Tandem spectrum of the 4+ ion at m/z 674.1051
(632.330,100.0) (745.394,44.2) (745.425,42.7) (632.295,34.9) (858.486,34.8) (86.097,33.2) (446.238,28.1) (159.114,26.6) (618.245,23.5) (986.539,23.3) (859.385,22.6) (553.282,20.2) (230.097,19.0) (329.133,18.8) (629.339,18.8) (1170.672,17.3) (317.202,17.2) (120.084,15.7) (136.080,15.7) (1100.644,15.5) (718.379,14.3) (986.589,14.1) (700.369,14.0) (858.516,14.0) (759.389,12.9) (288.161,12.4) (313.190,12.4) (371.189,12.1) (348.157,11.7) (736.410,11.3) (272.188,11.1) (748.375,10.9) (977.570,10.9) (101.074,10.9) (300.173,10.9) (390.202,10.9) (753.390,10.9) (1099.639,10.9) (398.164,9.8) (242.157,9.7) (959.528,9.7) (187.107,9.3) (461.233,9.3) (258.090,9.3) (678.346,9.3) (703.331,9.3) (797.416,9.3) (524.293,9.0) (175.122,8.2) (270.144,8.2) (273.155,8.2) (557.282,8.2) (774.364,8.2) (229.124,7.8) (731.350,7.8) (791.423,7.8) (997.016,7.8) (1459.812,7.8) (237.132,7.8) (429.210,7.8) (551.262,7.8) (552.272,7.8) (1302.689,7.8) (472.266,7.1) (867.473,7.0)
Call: SVTYTLAQLPC(cam)ASMALQILWEAAR
Confidence in the match: confident
PTMs: carbamidomethylation on C11 | Calculated monoisotopic mass: 2692.3717 Da | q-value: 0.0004 | Protein: Prostaglandin E synthase (PTGES, O14684) | Position in protein: 127-150 | Protein's organism: Homo sapiens | Order not fixed by the main ion series: S1-V2, Y4-T5, L6-A7, Q8-L9, P10-C11, A12-M14
Peak labels:
175.12 y1
317.20 y3
446.24 y4
632.33 y5
745.39 y6
858.49 y7
986.54 y8
1099.64 y9
1170.67 y10
1459.81 y13
187.11 b2
288.16 b3
552.27 b5
736.41 b7
977.57 b9
229.12 y2-NH3
300.17 y3-NH3
429.21 y4-NH3
270.14 b3-H2O
718.38 b7-H2O
959.53 b9-H2O
159.11 a2
230.10 int PC(cam)-CO
242.16 int QL
258.09 int PC(cam)
313.19 int LAQ
329.13 int PC(cam)A
618.25 int PC(cam)ASMA
86.10 immonium L/I
101.07 immonium Q
136.08 immonium Y

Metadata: Biological source: Homo sapiens. Tryptic digest of 4 µg cell lysate injected directly on a 2 m, 100 µm i.d. monolithic silica C18 capillary column; 8 h gradient at 500 nL/min; TripleTOF 5600; UniProt search, 1% FDR. Digestion protease: trypsin. Instrument for these spectra: TripleTOF 5600.